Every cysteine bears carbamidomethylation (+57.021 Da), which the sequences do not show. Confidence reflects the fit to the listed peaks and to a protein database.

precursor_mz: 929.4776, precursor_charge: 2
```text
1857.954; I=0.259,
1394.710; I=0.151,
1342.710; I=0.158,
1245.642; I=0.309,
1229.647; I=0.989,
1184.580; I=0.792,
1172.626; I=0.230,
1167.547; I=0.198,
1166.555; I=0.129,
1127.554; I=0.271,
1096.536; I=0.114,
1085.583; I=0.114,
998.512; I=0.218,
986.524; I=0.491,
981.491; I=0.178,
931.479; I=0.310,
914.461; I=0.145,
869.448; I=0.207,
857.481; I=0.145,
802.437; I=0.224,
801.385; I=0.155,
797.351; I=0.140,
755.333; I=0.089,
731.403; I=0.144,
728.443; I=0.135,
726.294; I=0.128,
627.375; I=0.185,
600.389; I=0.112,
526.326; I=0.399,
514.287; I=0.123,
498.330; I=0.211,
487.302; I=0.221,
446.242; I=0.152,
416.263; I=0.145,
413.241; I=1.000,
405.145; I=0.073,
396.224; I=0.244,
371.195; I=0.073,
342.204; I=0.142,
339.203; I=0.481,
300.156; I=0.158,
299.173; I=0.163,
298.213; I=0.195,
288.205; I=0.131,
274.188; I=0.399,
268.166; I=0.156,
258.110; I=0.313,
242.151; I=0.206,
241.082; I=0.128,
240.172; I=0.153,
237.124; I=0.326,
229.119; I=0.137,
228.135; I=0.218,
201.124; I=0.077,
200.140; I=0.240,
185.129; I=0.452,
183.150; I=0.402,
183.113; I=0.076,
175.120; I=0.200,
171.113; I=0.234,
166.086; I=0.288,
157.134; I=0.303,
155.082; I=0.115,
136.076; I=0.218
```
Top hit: ALIDITNQEEGPIQVAF
Posterior probability: 0.99
PTMs: none | Molecular formula: C83H132N20O28 | Error: -6.1 ppm | Intensity explained: 46% | Bonds covered: 11 of 16 | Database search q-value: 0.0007 | Precursor neutral mass: 1856.941 Da | Order not fixed by the main ion series: A1-L2, N7-E9, P12-I13, Q14-V15
Peak identities:
  157.13 a2
  166.09 y1
  185.13 b2
  237.12 y2
  268.17 int GPI
  298.21 b3
  299.17 int QVA
  339.20 int PIQ
  342.20 int LID
  396.22 int GPIQ
  413.24 b4
  446.24 y4-18
  498.33 a5
  526.33 b5
  627.38 b6
  731.40 y7
  981.49 b9-17
  998.51 b9
  1127.55 b10
  1166.56 b11-18
  1167.55 b11-17
  1184.58 b11
  1394.71 b13
  1857.95 precursor

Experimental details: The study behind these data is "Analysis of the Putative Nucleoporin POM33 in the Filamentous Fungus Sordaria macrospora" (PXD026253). Organism(s): Sordaria macrospora. Sample conditions: material: mycelium; medium: biomalt maize medium (BMM), liquid; time: 3 days growth; extract: anti-TagRFP-T pulldown, in-gel tryptic digest. Peptides were produced with trypsin as the protease. The mass spectrometer used for acquisition was Q Exactive HF. Note that fragments of known charge are reported as if singly charged.